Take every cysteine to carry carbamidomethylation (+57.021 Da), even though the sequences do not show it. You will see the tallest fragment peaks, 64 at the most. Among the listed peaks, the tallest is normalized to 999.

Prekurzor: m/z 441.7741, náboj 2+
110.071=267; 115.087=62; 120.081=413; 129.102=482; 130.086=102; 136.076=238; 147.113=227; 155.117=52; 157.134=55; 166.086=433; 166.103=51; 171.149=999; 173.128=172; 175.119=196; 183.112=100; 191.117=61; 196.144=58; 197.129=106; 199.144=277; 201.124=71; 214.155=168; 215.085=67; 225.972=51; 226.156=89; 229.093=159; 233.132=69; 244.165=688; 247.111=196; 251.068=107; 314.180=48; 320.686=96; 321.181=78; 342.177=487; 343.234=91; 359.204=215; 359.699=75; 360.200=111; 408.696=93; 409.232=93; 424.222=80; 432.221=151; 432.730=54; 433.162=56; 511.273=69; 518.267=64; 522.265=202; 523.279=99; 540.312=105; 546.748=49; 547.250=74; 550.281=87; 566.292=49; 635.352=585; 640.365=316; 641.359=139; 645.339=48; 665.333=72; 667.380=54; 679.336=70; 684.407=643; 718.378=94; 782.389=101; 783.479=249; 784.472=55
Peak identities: 147.113 = y1 | 244.165 = y2 | 343.234 = y3 | 684.407 = y6 | 783.479 = y7 | 199.144 = b2 | 540.312 = b5 | 129.102 = y1-H2O | 130.086 = y1-NH3 | 226.156 = y2-H2O | 667.380 = y6-NH3 | 171.149 = a2 | 342.177 = NNL internal
Interpretation: VVNNLVPK
Match confidence: 99%
Calculated monoisotopic mass: 881.5335 Da
Backbone bonds with an ion: 5 of 7
Measured neutral mass: 881.534 Da
Residues the ladder does not order: N3-L5

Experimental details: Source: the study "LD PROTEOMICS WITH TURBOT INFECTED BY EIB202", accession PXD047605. organism=Scophthalmus maximus. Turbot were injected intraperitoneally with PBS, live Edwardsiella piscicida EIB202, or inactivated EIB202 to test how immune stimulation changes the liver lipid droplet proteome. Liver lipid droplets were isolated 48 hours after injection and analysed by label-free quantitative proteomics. The sample: material: liver lipid droplets; time: 48 hours post-injection; treatment: PBS injection (control). Enzyme: trypsin. MS/MS on Q Exactive HF, fragmentation by HCD.